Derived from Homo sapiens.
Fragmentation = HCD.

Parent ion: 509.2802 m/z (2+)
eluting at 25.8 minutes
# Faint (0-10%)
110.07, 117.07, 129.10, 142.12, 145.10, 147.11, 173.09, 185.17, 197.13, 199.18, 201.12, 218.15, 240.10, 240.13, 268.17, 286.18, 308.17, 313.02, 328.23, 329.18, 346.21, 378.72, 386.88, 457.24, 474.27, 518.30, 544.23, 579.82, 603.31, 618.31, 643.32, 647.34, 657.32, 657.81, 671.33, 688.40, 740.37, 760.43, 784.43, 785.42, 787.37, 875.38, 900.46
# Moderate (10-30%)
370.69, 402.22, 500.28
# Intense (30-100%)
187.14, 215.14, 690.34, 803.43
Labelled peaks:
129.10: y1-H2O
147.11: y1
187.14: a2
197.13: b2-H2O
201.12: y2-NH3
215.14: b2
218.15: y2
328.23: b3
329.18: y3-NH3
346.21: y3
402.22: y7^2
457.24: y4-NH3
474.27: y4
500.28: p-H2O^2
603.31: y5
690.34: y6
785.42: y7-H2O
803.43: y7
ID: TIISEQQAK
Confidence: 90%
Modifications: none
Elemental formula: C43H76N12O16
Theoretical neutral mass: 1016.5502 Da
Error: -4.3 ppm
Order not shown by the fragments: T1-I2